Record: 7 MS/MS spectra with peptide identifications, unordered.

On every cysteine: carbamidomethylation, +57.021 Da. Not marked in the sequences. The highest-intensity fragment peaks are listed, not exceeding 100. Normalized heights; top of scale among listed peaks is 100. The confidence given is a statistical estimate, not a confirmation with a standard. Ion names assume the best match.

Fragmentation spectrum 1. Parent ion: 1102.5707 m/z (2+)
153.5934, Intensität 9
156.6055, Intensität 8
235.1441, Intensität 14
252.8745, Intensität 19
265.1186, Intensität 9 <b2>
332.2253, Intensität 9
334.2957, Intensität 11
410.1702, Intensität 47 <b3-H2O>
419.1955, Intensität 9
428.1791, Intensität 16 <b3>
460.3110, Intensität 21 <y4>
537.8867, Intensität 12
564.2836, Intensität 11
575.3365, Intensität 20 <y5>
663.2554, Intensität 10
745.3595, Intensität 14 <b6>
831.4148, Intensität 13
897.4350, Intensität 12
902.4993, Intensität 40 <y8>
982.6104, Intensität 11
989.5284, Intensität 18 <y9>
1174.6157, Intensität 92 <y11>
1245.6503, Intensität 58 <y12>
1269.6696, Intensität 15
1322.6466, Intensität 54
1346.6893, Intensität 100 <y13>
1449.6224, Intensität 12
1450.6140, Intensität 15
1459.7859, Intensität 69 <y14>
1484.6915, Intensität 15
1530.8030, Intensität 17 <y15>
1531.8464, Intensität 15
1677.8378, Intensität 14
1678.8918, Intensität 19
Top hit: YTYVFALTAANSPVMDTLVK [99%]
Share of listed intensity explained: 63%
Bond coverage: 11 of 19
Organism: Nematostella vectensis

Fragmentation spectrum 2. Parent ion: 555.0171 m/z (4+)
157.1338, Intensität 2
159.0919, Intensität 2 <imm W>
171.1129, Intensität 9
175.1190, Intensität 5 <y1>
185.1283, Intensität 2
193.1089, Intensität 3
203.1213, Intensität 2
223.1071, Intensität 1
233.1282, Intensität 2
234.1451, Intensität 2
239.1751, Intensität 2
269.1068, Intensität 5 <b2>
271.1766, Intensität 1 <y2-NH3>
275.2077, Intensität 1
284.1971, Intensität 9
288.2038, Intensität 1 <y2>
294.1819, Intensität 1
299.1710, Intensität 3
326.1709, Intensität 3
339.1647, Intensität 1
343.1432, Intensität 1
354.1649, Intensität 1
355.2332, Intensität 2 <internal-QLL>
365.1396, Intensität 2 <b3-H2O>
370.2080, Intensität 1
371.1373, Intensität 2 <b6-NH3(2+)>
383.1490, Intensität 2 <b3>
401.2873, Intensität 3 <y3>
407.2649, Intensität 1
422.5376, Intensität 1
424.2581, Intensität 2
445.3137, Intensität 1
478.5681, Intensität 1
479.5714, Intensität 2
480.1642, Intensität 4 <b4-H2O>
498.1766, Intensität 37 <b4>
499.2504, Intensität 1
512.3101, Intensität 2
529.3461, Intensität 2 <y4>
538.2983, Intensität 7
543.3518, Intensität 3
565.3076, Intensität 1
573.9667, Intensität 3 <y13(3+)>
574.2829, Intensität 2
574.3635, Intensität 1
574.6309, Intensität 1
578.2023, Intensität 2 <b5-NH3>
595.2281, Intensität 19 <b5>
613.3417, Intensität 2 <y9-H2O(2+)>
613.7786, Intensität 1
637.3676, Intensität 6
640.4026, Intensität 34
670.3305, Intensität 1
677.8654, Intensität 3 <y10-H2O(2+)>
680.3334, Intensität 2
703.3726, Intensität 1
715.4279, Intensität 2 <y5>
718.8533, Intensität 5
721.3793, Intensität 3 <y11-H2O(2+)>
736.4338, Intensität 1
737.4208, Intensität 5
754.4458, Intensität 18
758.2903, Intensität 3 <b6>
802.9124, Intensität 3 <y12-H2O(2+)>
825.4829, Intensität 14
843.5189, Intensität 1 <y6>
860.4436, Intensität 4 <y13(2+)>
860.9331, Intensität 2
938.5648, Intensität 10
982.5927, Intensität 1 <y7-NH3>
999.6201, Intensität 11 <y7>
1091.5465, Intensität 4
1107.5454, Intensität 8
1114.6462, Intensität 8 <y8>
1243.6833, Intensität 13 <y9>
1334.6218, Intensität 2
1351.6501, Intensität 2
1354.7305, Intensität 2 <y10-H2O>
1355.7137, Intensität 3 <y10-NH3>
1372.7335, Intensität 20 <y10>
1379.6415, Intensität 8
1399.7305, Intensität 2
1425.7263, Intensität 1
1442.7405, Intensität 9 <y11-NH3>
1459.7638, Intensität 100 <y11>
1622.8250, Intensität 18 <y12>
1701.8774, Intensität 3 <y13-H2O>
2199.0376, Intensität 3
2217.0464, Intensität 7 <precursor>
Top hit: HMNDPYSEEDRKWQLLR [99%]
Share of listed intensity explained: 60%
Bond coverage: 15 of 16
Organism: Nematostella vectensis

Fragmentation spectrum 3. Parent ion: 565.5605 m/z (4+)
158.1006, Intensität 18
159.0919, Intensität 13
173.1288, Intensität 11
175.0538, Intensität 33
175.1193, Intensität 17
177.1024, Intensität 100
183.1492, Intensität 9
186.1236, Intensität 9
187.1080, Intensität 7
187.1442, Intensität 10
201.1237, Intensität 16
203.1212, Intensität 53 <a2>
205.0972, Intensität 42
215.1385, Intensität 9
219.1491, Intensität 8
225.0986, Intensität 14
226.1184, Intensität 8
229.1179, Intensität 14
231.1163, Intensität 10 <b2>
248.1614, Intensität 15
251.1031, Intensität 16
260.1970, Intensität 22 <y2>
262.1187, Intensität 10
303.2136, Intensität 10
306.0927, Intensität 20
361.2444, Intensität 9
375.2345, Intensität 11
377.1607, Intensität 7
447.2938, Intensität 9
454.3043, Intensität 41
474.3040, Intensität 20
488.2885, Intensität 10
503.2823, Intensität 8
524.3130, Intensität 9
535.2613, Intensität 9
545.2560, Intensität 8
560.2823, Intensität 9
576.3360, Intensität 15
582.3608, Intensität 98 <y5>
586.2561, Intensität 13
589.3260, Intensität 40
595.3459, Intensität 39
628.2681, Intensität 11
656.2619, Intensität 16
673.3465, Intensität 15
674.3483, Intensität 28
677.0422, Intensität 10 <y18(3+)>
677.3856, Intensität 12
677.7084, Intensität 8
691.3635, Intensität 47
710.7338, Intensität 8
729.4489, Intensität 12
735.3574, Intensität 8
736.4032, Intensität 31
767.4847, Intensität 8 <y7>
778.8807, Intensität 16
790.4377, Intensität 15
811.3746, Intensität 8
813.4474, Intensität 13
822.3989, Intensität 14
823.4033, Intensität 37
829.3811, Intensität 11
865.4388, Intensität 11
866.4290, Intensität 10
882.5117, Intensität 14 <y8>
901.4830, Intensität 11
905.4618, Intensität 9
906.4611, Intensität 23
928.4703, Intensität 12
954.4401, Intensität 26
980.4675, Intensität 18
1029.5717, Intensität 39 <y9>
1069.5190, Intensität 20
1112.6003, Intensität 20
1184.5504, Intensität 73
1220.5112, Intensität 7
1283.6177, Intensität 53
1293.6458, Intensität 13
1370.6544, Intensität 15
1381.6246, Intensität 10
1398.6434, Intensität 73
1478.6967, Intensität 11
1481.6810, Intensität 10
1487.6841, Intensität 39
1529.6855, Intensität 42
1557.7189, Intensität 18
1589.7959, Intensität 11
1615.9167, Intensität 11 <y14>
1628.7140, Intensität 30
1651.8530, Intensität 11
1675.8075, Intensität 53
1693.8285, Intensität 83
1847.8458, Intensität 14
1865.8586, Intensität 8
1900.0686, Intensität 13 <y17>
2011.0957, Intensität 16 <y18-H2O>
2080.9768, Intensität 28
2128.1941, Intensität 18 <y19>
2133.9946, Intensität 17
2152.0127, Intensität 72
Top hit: MVENGIKPVYVFDGKPPQLK [90%]
Share of listed intensity explained: 15%
Bond coverage: 9 of 19
Organism: Nematostella vectensis

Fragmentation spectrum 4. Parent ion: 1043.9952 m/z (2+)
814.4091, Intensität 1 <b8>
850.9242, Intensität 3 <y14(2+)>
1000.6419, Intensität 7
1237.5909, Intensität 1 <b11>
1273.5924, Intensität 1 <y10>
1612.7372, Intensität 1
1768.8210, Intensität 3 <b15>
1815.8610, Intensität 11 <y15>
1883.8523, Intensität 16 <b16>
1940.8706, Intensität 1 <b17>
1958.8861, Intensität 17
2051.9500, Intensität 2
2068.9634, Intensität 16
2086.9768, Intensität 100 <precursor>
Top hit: GVDDRGTLPYYPYRDDGK [90%]
Share of listed intensity explained: 76%
Bond coverage: 7 of 17

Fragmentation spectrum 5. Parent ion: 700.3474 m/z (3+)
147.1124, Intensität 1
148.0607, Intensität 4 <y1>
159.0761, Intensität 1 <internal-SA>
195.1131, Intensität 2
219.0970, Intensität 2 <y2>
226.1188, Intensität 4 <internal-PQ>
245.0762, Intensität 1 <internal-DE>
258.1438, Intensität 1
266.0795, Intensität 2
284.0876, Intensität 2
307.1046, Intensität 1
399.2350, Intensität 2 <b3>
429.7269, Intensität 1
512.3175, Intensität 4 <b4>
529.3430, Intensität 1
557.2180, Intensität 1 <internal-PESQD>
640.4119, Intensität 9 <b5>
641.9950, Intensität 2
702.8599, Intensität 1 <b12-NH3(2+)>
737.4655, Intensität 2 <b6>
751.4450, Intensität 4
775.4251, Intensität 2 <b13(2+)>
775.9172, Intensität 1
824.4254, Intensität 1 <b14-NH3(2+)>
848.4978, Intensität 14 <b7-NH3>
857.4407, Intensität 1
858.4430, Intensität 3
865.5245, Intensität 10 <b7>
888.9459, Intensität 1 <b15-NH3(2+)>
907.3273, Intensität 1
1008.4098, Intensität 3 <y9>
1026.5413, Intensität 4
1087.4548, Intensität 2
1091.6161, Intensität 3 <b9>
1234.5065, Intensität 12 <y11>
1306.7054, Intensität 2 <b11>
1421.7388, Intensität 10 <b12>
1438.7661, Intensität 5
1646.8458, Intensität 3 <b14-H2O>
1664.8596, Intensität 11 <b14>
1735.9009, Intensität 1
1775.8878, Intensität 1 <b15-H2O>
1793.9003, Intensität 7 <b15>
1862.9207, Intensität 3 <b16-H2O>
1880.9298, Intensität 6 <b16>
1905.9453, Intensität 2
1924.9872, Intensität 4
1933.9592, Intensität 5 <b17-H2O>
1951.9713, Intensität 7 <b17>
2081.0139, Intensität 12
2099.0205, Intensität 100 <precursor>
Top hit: RLELKPQPESQDKDESAE [99%]
Share of listed intensity explained: 81%
Bond coverage: 13 of 17
Organism: Nematostella vectensis

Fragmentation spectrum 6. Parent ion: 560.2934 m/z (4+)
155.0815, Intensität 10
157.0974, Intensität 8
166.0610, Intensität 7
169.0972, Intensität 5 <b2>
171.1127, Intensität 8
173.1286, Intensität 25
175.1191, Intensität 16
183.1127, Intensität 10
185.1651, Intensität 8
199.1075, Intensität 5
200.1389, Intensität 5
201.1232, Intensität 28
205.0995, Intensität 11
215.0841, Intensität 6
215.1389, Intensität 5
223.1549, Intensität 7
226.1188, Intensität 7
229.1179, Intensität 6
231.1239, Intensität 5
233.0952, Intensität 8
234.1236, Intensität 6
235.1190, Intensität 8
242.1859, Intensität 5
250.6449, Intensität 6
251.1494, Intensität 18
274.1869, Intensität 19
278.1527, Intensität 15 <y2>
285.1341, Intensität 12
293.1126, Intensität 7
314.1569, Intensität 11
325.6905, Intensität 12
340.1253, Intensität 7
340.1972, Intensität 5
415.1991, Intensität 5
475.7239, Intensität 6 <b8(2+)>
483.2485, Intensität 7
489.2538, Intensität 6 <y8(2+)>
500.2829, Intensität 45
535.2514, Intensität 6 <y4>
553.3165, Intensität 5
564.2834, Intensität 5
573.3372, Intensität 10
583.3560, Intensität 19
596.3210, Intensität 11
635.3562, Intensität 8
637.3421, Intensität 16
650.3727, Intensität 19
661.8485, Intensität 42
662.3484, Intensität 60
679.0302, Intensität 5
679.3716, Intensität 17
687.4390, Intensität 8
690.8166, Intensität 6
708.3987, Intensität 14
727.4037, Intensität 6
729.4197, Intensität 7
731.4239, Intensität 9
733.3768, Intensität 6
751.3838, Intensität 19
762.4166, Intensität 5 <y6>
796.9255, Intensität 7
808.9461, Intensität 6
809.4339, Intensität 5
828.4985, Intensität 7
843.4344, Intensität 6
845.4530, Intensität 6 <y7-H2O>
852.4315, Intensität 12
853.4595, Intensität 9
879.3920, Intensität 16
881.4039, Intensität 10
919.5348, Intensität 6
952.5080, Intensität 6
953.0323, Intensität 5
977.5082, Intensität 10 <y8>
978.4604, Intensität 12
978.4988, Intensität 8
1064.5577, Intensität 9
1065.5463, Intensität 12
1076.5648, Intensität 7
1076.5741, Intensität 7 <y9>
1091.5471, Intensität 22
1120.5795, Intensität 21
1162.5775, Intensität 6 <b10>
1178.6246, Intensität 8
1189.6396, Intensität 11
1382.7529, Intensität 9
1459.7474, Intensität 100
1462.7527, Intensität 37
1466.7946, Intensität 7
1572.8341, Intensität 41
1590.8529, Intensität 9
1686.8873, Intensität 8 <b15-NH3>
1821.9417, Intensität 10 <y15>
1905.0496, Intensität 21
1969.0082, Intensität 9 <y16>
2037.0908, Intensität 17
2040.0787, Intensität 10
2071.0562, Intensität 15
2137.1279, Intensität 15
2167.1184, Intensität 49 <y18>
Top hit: APTFHHMQVLVNTVKQEMK [90%]
Share of listed intensity explained: 12%
Bond coverage: 10 of 18
Organism: Nematostella vectensis

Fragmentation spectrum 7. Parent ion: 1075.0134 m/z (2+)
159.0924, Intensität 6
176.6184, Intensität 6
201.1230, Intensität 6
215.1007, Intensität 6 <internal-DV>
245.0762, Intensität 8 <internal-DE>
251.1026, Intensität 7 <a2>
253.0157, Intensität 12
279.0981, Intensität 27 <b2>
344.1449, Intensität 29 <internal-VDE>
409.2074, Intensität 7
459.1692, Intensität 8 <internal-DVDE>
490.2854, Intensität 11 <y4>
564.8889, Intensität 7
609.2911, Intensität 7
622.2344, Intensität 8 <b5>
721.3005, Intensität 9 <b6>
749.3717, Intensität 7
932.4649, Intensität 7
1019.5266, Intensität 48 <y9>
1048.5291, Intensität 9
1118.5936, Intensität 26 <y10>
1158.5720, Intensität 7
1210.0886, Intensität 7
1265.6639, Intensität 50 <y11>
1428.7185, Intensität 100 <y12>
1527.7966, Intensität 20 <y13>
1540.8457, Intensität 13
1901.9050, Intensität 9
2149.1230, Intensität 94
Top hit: YDVDEVYFVSEIAETLEK [90%]
Share of listed intensity explained: 63%
Bond coverage: 7 of 17
Organism: Nematostella vectensis

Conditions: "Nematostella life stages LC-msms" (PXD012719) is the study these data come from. Sample source (organism): Nematostella vectensis. For digestion, trypsin was used. What were the spectra measured on? Q Exactive. Processing: isotope clusters collapsed and converted to charge 1; other peaks left as measured.